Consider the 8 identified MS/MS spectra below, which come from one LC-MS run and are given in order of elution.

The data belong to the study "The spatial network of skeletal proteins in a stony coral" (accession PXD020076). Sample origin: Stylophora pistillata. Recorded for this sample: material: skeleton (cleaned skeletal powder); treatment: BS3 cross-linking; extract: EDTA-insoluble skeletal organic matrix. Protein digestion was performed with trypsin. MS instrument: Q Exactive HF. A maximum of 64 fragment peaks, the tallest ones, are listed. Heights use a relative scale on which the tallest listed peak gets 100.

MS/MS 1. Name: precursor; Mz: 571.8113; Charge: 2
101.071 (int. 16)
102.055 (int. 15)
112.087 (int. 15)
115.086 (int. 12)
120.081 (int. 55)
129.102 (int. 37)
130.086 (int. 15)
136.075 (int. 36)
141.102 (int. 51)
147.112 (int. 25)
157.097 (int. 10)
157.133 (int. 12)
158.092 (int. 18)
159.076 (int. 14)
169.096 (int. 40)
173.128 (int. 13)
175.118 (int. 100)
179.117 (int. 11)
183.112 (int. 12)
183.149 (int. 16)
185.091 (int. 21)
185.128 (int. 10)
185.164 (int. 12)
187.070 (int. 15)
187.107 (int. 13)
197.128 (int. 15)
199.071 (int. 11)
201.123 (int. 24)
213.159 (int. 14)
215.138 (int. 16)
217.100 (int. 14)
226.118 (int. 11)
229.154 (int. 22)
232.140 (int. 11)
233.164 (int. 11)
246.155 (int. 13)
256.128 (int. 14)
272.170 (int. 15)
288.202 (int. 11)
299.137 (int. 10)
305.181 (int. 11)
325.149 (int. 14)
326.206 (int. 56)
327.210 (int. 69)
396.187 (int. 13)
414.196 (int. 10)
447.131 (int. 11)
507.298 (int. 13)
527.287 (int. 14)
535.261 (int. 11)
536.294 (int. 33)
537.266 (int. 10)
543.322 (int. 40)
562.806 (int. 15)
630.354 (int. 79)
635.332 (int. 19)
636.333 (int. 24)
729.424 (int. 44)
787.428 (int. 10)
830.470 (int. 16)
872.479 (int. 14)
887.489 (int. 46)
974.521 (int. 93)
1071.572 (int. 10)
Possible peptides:
#1 APSGTVSPLTGR (0.99)
Explained intensity: 54%
Protein match: Proprotein convertase subtilisin/kexin type 6 (PCSK6, A0A2B4RVV2)
What each peak is: 175.118 = y1; 974.521 = y10; 630.354 = y6; 141.102 = a2; 887.489 = y9; 729.424 = y7; 543.322 = y5; 169.096 = b2; 536.294 = y11++; 201.123 = internal TV; 185.091 = internal PS; 158.092 = y1-NH3; 215.138 = internal LT; 830.470 = y8; 112.087 = imm(R-NH3); 562.806 = parent-H2O++; 197.128 = internal LT-H2O; 256.128 = b3; 159.076 = internal GT; 527.287 = y11-H2O++; 173.128 = internal TV-CO; 396.187 = b5-H2O; 187.107 = internal VS; 183.112 = internal TV-H2O; 232.140 = y2; 157.097 = internal PS-CO; 414.196 = b5; 1071.572 = y11

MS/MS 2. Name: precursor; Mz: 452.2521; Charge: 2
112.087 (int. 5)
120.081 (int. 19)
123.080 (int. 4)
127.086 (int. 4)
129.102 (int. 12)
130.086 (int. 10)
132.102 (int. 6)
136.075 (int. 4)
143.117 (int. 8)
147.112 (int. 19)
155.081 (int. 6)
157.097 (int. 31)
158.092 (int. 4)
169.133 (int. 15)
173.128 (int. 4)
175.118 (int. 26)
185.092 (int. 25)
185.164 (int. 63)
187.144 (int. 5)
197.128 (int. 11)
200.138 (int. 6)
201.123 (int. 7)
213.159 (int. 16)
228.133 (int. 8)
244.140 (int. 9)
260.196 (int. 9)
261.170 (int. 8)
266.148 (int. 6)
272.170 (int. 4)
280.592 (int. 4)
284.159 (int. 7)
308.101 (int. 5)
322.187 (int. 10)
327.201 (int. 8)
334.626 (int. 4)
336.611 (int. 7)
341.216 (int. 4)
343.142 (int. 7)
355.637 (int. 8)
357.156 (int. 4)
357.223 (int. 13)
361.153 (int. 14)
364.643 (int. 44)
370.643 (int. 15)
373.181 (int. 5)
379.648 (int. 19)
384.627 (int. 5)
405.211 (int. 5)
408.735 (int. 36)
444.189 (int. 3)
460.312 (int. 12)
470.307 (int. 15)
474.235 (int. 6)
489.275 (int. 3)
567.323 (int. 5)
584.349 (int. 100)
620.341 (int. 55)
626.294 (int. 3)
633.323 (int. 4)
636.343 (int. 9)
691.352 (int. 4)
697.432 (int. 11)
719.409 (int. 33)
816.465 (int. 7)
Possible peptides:
#1 SPVC[Carbamidomethyl]SLIK (0.99)
Explained intensity: 35%
What each peak is: 620.341 = y5; 408.735 = y7++; 719.409 = y6; 157.097 = a2; 185.092 = b2; 147.112 = y1; 361.153 = internal C[Carbamidomethyl]SL; 129.102 = y1-H2O; 460.312 = y4; 130.086 = y1-NH3; 260.196 = y2; 816.465 = y7; 284.159 = b3; 343.142 = internal C[Carbamidomethyl]SL-H2O; 474.235 = internal C[Carbamidomethyl]SLI; 266.148 = b3-H2O; 357.156 = internal PVC[Carbamidomethyl]; 626.294 = b6-H2O; 444.189 = b4

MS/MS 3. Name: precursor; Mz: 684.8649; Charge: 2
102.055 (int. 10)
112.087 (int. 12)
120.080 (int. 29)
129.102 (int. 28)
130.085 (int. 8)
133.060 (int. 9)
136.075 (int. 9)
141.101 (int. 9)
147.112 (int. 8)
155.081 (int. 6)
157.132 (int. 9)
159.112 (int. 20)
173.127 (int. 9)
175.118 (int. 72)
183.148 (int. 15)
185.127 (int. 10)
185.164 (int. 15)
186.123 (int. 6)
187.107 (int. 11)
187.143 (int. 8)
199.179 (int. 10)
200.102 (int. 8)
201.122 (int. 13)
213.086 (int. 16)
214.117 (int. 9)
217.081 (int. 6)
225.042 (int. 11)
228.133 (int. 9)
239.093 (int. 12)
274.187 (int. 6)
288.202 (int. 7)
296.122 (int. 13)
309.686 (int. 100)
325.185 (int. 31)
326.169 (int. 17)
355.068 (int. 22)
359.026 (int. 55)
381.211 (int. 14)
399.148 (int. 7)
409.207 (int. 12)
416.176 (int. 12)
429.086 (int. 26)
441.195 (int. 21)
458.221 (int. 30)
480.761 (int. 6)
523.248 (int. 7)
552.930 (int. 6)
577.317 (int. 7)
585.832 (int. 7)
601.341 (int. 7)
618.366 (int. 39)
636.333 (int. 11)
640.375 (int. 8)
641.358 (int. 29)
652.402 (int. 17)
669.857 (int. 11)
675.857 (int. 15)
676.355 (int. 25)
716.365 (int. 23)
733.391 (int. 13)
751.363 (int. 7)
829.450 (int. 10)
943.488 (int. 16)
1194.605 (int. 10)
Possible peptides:
#1 [Gln->pyro-Glu]-QSPINIDTSRVR (0.99)
Explained intensity: 35%
Protein match: Alpha carbonic anhydrase 16 (CA16, A0A1B0Y5I0)
What each peak is: 175.118 = y1; 618.366 = y5; 325.185 = internal PIN; 676.355 = parent-NH3++; 716.365 = y6-NH3; 943.488 = y8-NH3; 675.857 = parent-H2O++; 381.211 = a4; 296.122 = b3; 733.391 = y6; 409.207 = b4; 112.087 = imm(R-NH3); 636.333 = b6; 1194.605 = b11; 829.450 = y7-NH3; 523.248 = b5; 751.363 = b7; 585.832 = y10++; 601.341 = y5-NH3; 577.317 = y10-NH3++; 274.187 = y2; 480.761 = y8++

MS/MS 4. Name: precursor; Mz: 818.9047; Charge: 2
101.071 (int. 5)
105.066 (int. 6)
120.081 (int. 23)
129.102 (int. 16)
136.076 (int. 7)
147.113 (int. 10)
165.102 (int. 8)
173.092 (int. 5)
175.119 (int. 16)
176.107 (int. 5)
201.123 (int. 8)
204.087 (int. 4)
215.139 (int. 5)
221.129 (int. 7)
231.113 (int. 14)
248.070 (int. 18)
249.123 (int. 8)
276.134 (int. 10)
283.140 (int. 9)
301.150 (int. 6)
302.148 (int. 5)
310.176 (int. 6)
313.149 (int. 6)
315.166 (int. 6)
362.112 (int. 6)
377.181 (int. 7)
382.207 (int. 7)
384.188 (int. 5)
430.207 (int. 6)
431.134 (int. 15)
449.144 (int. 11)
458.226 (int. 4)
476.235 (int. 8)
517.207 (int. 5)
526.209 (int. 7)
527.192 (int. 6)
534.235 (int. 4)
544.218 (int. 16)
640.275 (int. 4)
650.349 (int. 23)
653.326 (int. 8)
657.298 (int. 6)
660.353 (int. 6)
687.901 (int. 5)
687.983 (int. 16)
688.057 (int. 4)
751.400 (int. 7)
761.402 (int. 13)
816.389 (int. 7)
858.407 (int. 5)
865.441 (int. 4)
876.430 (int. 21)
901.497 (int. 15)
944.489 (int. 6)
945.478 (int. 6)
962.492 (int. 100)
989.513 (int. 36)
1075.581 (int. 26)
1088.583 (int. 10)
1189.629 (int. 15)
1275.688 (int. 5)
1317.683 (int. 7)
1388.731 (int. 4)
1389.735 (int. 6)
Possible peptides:
#1 SC[Carbamidomethyl]NSLLPNTPSGVYK (0.99)
Explained intensity: 45%
Protein match: Uncharacterized protein (AWC38_SpisGene10895, A0A2B4S7H8)
What each peak is: 962.492 = y9; 1075.581 = y10; 650.349 = y6; 248.070 = b2; 129.102 = y1-H2O; 544.218 = b5-H2O; 431.134 = b4-H2O; 449.144 = b4; 147.113 = y1; 201.123 = internal SL; 751.400 = y7; 136.076 = imm(Y); 944.489 = y9-H2O; 1389.735 = y13; 362.112 = b3; 313.149 = internal PNT; 310.176 = y2; 315.166 = internal NSL; 657.298 = b6-H2O; 1275.688 = y12; 865.441 = y8

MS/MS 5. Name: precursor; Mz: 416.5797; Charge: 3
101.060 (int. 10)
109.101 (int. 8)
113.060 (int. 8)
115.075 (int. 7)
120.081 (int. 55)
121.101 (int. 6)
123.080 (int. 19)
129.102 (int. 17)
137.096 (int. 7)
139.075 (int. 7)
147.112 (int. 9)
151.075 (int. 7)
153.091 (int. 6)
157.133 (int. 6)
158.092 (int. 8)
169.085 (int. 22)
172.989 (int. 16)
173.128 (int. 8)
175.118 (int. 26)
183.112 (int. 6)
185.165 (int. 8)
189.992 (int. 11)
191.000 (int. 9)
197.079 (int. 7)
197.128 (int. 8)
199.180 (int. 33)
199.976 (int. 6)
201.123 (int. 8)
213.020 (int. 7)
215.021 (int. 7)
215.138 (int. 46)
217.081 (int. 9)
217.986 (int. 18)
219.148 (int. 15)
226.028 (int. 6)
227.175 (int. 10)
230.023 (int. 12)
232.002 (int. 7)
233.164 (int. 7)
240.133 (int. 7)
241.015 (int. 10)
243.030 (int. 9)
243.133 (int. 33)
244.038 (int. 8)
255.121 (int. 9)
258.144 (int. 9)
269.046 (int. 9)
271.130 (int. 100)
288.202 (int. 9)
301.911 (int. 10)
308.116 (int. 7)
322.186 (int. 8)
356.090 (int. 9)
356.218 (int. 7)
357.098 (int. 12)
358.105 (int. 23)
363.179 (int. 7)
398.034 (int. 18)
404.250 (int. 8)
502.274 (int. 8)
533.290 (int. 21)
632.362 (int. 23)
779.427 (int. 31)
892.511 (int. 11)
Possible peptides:
#1 IIEIFVEKEK (0.99)
Explained intensity: 27%
Protein match: Vitellogenin (AWC38_SpisGene2954, A0A2B4SSW5)
What each peak is: 120.081 = imm(F); 199.180 = a2; 779.427 = y6; 632.362 = y5; 533.290 = y4; 129.102 = y1-H2O; 892.511 = y7; 227.175 = b2; 258.144 = y2-H2O; 147.112 = y1; 502.274 = y8-H2O++; 404.250 = y3; 356.218 = b3

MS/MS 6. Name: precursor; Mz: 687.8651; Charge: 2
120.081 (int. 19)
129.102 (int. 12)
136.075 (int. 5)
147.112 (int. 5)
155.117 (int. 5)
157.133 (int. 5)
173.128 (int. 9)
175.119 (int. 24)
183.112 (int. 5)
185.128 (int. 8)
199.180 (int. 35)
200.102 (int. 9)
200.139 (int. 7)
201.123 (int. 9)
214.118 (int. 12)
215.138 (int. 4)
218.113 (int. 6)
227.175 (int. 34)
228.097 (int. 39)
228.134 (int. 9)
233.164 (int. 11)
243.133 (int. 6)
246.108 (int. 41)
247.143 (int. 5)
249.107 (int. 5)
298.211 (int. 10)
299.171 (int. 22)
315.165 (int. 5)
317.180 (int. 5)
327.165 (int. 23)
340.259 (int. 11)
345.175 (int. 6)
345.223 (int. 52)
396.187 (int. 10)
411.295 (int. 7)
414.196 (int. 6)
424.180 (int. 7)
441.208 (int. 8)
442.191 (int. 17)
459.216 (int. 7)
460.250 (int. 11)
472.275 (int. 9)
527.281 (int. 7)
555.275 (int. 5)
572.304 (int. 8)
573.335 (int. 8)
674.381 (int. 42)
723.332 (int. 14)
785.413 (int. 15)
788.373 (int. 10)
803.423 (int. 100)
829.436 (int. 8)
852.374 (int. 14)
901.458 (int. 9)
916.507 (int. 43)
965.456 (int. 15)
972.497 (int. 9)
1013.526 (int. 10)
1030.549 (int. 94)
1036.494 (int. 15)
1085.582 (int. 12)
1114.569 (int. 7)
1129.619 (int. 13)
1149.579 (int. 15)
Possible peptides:
#1 SGTVNIETIDGIR (0.99)
Explained intensity: 63%
Protein match: Mucin-4 (MUC4, A0A2B4STC4)
What each peak is: 803.423 = y7; 1030.549 = y9; 345.223 = y3; 916.507 = y8; 674.381 = y6; 246.108 = b3; 228.097 = b3-H2O; 175.119 = y1; 327.165 = b4-H2O; 442.191 = b5-NH3; 785.413 = y7-H2O; 1129.619 = y10; 214.118 = internal VN; 460.250 = y4; 1013.526 = y9-NH3; 173.128 = internal TV-CO; 228.134 = internal NI; 201.123 = internal TV; 441.208 = b5-H2O; 573.335 = y5; 572.304 = b6; 459.216 = b5; 200.139 = internal NI-CO; 218.113 = a3; 345.175 = b4; 243.133 = internal IE; 555.275 = b6-NH3; 315.165 = internal TVN; 317.180 = a4; 183.112 = internal TV-H2O; 215.138 = internal TI
Further peaks fit a co-eluting peptide: IILALEAEQM[Oxidation]TK (2+), giving 147.112 = y1; 227.175 = b2; 340.259 = b3; 411.295 = b4; 723.332 = y6; 852.374 = y7; 965.456 = y8; 1036.494 = y9; 1149.579 = y10

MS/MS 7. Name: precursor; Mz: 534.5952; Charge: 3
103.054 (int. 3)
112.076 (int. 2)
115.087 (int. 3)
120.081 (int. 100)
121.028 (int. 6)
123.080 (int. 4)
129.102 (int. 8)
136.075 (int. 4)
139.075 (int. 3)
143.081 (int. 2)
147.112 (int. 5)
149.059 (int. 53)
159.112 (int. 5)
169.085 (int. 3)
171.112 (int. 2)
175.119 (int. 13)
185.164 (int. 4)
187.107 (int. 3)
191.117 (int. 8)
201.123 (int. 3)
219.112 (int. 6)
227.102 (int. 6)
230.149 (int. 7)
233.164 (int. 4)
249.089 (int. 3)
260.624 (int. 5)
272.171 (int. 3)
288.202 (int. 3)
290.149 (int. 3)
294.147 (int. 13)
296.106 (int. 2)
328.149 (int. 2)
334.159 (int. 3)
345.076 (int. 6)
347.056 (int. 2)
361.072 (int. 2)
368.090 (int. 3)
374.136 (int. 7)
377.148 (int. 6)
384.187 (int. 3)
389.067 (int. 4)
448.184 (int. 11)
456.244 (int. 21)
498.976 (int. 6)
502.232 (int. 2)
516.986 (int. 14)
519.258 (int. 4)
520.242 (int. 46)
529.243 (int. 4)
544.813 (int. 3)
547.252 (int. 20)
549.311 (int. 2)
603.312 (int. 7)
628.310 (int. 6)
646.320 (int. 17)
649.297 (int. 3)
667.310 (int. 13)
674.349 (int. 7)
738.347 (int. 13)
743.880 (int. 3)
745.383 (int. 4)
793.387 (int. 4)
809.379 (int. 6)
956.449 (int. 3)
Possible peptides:
#1 M[Oxidation]TQAVVFAAFPEM[Oxidation]K (0.99)
Explained intensity: 69%
Protein match: Otoancorin (Otoa, A0A2B4SUC9)
What each peak is: 120.081 = imm(F); 520.242 = y4; 456.244 = y4-CH4SO; 547.252 = b5; 646.320 = b6; 667.310 = y5; 294.147 = y2; 738.347 = y6; 448.184 = b4; 191.117 = internal FA-CO; 129.102 = y1-H2O; 230.149 = y2-CH4SO; 374.136 = internal PEM[Oxidation]; 674.349 = y6-CH4SO; 603.312 = y5-CH4SO; 219.112 = internal FA; 628.310 = b6-H2O; 227.102 = internal PE; 809.379 = y7; 377.148 = b3; 260.624 = y4++; 147.112 = y1; 793.387 = b7; 519.258 = y9-H2O++; 745.383 = y7-CH4SO; 529.243 = b5-H2O; 290.149 = internal FAA; 115.087 = internal AA-CO; 956.449 = y8; 334.159 = y5++; 384.187 = b4-CH4SO; 249.089 = b2; 649.297 = y5-H2O; 502.232 = y4-H2O; 143.081 = internal AA; 171.112 = internal AV

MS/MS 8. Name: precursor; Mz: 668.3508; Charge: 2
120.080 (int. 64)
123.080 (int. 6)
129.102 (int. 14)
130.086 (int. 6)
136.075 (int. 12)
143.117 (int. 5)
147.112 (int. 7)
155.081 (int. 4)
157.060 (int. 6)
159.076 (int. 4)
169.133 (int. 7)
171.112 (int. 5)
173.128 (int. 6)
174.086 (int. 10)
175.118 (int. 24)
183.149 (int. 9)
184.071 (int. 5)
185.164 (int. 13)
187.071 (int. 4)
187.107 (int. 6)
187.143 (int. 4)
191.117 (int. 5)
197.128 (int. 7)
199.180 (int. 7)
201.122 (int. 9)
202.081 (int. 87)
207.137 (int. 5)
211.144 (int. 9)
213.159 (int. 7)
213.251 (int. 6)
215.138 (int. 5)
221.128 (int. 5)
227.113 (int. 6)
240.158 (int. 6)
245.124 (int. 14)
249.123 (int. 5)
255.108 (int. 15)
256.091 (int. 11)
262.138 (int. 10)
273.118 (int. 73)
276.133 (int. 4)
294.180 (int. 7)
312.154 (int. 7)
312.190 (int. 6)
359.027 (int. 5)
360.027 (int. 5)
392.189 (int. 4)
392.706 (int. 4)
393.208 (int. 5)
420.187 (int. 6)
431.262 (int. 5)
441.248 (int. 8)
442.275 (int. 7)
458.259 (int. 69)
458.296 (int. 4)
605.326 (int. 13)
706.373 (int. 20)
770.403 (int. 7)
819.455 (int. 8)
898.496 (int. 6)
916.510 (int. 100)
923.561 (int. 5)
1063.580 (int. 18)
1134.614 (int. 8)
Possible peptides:
#1 NSAFPLTFPVDK (0.99)
Explained intensity: 76%
Protein match: Transmembrane protease serine 9 (TMPRSS9, A0A2B4SA38)
What each peak is: 916.510 = y8; 202.081 = b2; 273.118 = b3; 458.259 = y4; 120.080 = imm(F); 706.373 = y6; 1063.580 = y9; 255.108 = b3-H2O; 129.102 = y1-H2O; 245.124 = a3; 605.326 = y5; 256.091 = b3-NH3; 262.138 = y2; 174.086 = a2; 211.144 = internal PL; 183.149 = internal PL-CO; 1134.614 = y10; 819.455 = y7; 147.112 = y1; 169.133 = internal PV-CO; 294.180 = internal PLT-H2O; 197.128 = internal PV; 312.154 = internal PVD; 312.190 = internal PLT; 420.187 = b4; 130.086 = y1-NH3; 898.496 = y8-H2O; 184.071 = b2-H2O; 249.123 = internal TF; 215.138 = internal LT; 221.128 = internal TF-CO; 187.143 = internal LT-CO; 392.189 = a4; 159.076 = internal SA